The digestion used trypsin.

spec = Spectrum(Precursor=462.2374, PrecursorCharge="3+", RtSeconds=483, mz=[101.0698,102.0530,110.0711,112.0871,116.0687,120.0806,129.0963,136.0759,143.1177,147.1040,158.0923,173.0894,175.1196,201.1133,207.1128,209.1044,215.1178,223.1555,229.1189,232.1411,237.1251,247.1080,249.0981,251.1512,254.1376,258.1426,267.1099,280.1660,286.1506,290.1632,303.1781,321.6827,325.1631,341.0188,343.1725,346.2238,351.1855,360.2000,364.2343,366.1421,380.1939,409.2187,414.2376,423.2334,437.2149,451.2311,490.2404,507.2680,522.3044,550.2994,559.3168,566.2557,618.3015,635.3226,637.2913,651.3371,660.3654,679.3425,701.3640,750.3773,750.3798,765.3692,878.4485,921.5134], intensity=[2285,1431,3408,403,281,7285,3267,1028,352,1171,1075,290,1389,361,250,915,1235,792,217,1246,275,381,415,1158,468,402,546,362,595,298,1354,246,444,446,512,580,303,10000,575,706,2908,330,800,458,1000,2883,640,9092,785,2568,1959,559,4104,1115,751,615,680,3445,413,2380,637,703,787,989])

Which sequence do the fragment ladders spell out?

Precursor: m/z 462.2374; charge: 3+; neutral mass: 1383.690 Da.

We read the y series from the C-terminus, starting from water plus a proton (19.018):
y1 175.1196: +156.1018 = R
y2 232.1411: +57.0215 = G
y3 303.1781: +71.0370 = A
y4 360.2000: +57.0219 = G
y5 507.2680: +147.0680 = F
y6 635.3226: +128.0546 = Q
How far from the last y ion to MH+? 749.38 = residues not identified by this step

The b series goes from the N-terminus, and its starting value is a proton (1.007):
b? 380.1939: +379.1866 = residues not identified by this step
b? 451.2311: +71.0372 = A
b? 550.2994: +99.0683 = V
b? 679.3425: +129.0431 = E
b? 750.3773: +71.0348 = A

These singly charged ions give only part of the sequence: [379.1866]AVEAQFGAGR.

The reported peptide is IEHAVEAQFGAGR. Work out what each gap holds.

379.1866 = IEH (calculated 379.186)
Whole peptide: calculated 1383.690 Da, measured 1383.690.

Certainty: firm, 99%
Marked peaks:
Imm-Q: 101.0698
Imm-H: 110.0711
Imm-R-NH3: 112.0871
Imm-F: 120.0806
y(1)-NH3: 158.0923
y(1): 175.1196
HA internal: 209.1044
VE internal: 229.1189
y(2): 232.1411
EH-H2O internal: 249.0981
y(5)^2: 254.1376
EH internal: 267.1099
y(3)-NH3: 286.1506
y(3): 303.1781
y(4)-NH3: 343.1725
y(4): 360.2000
b(3): 380.1939
a(4): 423.2334
EHAV internal: 437.2149
b(4): 451.2311
y(5)-NH3: 490.2404
y(5): 507.2680
a(5): 522.3044
b(5): 550.2994
y(6)-NH3: 618.3015
y(6): 635.3226
b(6): 679.3425
b(7): 750.3773